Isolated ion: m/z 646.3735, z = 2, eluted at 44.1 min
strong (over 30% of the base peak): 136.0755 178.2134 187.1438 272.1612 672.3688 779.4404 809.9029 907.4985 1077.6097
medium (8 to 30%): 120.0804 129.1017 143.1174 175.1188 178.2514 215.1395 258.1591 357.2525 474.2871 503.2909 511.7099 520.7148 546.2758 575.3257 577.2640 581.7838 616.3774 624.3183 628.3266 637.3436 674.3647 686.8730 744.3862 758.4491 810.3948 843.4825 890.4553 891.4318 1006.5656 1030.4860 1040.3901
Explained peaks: immonium Y = 136.0755 | y1+ = 175.1188 | a2+ = 187.1438 | b2+ = 215.1395 | b3+ = 272.1612 | y5+ = 503.2909 | y6+ = 616.3774 | y7+ = 779.4404 | y8+ = 907.4985 | y10+ = 1077.6097
Best candidate: TIGIQYIAAVSR [near certain, 99%]
Molecular formula: C58H98N16O17 | Monoisotopic mass: 1290.7296 Da | Mass error: +2.2 ppm | Matched intensity: 50% | Bonds covered: 7 of 11 | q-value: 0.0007 | Protein: Uncharacterized protein (I4F81_009352, A0ACC3CA44) | Precursor neutral mass: 1290.732 Da

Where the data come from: Sample from Pyropia haitanensis. Recorded for this sample: material: thalli; treatment: desiccation to 5% relative water content. Proteolysis was carried out with trypsin. Instrument and fragmentation method: Orbitrap Fusion Lumos, HCD.